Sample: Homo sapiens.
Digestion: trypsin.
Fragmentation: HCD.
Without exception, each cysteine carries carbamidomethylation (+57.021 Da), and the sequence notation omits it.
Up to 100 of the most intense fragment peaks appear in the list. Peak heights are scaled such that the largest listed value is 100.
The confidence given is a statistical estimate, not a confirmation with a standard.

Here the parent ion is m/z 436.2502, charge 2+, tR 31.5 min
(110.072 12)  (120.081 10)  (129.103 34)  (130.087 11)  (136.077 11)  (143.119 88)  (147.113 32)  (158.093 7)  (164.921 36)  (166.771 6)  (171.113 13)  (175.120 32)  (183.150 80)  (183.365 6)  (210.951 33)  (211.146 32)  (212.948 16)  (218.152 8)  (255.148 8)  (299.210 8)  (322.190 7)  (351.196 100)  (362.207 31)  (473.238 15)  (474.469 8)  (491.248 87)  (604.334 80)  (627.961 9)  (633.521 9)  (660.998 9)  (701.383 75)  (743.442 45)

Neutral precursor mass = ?
Evaluating 2 × (m/z − 1.00728) gives 870.486 Da.

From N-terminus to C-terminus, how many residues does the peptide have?
Peptide length = 9 residues.

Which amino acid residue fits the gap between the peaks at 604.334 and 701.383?
Subtraction gives 97.049, which matches the residue mass of proline (P) (97.053).

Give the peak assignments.
147.113 y1 +K | 218.152 y2 +A | 362.207 y4 +GS | 491.248 y5 +E | 604.334 y6 +L | 701.383 y7 +P | 351.196 y7++ | 171.113 b2 +GL | 129.103 y1-H2O | 130.087 y1-NH3 | 473.238 y5-H2O | 143.119 a2 | 183.150 internal-LP-CO | 211.146 internal-LP

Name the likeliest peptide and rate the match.
GLPLEGSAK (99%)

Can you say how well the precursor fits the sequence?
The error is +5.5 ppm, given a calculated m/z of 436.2478.

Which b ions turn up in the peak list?
b2.

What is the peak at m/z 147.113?
The annotation at m/z 147.113 is y1, which stands for the last residue (K), charge 1+.